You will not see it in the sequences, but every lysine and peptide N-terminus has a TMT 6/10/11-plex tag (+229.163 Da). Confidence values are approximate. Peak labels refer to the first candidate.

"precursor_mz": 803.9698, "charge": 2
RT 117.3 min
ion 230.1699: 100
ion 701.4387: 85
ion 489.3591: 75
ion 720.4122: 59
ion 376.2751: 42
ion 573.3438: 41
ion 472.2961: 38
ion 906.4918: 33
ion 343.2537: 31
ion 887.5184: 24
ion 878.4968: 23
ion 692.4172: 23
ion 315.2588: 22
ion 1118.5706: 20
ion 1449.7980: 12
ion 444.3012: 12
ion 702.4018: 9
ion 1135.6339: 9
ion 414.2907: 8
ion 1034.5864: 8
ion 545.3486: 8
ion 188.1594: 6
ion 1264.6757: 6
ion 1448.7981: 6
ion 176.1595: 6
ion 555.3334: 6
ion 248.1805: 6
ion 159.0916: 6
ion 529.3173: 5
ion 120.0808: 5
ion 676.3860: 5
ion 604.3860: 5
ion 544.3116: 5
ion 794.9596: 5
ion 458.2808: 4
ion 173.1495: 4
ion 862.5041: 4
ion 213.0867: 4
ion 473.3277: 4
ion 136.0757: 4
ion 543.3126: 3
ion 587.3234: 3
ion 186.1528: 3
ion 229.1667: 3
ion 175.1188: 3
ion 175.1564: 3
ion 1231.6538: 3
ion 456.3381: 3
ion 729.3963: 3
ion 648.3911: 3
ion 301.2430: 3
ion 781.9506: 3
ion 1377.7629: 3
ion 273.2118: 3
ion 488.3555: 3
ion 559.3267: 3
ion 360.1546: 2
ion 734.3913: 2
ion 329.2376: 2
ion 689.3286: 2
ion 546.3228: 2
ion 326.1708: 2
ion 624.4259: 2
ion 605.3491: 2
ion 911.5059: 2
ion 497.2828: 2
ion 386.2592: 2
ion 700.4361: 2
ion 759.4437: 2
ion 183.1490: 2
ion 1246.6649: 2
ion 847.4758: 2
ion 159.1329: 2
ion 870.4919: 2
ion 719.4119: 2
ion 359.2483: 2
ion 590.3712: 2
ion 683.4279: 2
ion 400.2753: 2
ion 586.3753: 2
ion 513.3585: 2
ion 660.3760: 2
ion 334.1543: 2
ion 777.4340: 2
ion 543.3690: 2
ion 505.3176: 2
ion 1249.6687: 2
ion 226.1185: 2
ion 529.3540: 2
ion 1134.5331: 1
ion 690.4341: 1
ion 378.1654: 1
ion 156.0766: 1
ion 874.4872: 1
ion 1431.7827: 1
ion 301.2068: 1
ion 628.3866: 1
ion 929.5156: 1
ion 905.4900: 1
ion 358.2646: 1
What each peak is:
* 376.2751 = y1 +K
* 489.3591 = y2 +L
* 604.3860 = y3 +D
* 701.4387 = y4 +P
* 887.5184 = y5 +W
* 1034.5864 = y6 +F
* 1135.6339 = y7 +T
* 1264.6757 = y8 +E
* 343.2537 = b1 +L
* 472.2961 = b2 +E
* 573.3438 = b3 +T
* 720.4122 = b4 +F
* 906.4918 = b5 +W
* 1118.5706 = b7 +PD
* 1231.6538 = b8 +L
* 358.2646 = y1-H2O
* 359.2483 = y1-NH3
* 586.3753 = y3-H2O
* 683.4279 = y4-H2O
* 870.4919 = y5-NH3
* 1246.6649 = y8-H2O
* 555.3334 = b3-H2O
* 702.4018 = b4-H2O
* 315.2588 = a1
* 444.3012 = a2
* 545.3486 = a3
* 692.4172 = a4
* 878.4968 = a5
* 794.9596 = p-H2O^2+
* 213.0867 = internal PD
* 326.1708 = internal PDL
* 334.1543 = internal FW
* 360.1546 = internal ETF-H2O
* 378.1654 = internal ETF
* 120.0808 = immonium F
* 159.0916 = immonium W
* 230.1699 = whole tag
Candidate: LETFWPDLK
Assignment confidence: 0.90
Alternatives: none
Modified residues: only the fixed ones
Elemental formula: C72[13C]8H121N13[15N]2O19
Monoisotopic mass: 1605.9172 Da
Bonds covered: 8 of 8
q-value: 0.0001
Neutral mass: 1605.925 Da

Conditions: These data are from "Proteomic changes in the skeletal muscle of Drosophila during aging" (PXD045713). Organism: Drosophila melanogaster. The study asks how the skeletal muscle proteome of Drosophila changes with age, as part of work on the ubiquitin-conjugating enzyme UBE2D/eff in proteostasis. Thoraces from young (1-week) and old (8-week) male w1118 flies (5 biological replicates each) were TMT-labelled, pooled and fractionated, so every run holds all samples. The sample: run type: fraction series; strain: w1118; material: thorax (skeletal muscle), male; mixed conditions: age 1 week and 8 weeks; fraction: 6. The digesting enzyme was trypsin. The mass spectrometer used was Orbitrap Fusion, with HCD as the fragmentation method.